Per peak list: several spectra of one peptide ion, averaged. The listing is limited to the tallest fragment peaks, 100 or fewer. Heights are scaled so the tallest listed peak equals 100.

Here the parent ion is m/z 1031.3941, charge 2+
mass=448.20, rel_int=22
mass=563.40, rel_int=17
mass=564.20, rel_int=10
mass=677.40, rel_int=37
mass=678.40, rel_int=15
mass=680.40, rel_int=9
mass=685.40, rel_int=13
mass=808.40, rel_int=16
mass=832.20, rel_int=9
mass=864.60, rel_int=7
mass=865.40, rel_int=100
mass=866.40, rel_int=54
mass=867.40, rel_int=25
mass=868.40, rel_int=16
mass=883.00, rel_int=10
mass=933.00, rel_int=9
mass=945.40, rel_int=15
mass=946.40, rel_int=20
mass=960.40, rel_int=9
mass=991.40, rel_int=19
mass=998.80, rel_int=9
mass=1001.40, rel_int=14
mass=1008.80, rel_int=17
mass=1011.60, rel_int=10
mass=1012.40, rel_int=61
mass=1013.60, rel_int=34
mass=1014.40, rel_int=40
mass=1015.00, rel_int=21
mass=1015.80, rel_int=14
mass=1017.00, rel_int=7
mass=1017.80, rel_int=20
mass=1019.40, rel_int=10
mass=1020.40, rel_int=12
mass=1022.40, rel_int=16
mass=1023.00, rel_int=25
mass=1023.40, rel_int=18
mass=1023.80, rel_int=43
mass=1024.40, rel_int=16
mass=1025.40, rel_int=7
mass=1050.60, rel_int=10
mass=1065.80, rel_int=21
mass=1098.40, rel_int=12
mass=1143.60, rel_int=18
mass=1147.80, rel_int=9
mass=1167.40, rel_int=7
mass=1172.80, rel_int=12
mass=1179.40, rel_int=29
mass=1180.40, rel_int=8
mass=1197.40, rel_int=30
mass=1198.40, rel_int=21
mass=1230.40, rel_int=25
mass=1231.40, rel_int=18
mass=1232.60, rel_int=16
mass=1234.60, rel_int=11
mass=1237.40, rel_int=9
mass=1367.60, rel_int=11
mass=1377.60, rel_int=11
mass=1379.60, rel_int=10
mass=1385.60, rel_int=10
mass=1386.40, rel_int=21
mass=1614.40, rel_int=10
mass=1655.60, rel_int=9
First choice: GDYADYM(ox)SMFGMNDC(cam)IR 99%
PTMs: oxidation on M7 and carbamidomethylation on C15
Chemical formula: C85H124N22O30S4
Intensity explained: 52%
Stretches of unproven order: G1-D2, Y3-A4, D5-Y6, C15-R17
Peaks accounted for: 448.20 (y3+), 563.40 (y4+), 677.40 (y5+), 678.40 (y5+ 13C), 685.40 (b6+), 808.40 (y6+), 832.20 (b7+), 865.40 (y7+), 866.40 (y7+ 13C), 945.40 (y15++), 1012.40 (y8+), 1013.60 (y8+ 13C), 1022.40 (parent-H2O++), 1143.60 (y9+), 1179.40 (b10-H2O+), 1180.40 (b10-H2O+ 13C), 1197.40 (b10+), 1198.40 (b10+ 13C), 1230.40 (y10+), 1231.40 (y10+ 13C), 1367.60 (b12-H2O+), 1377.60 (y11+), 1385.60 (b12+), 1614.40 (b14+), 1655.60 (y13+)

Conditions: In terms of species, the sample is from Danio rerio. Dissociation method: CID. Fragments were measured at unit resolution, so match them within 0.5 m/z.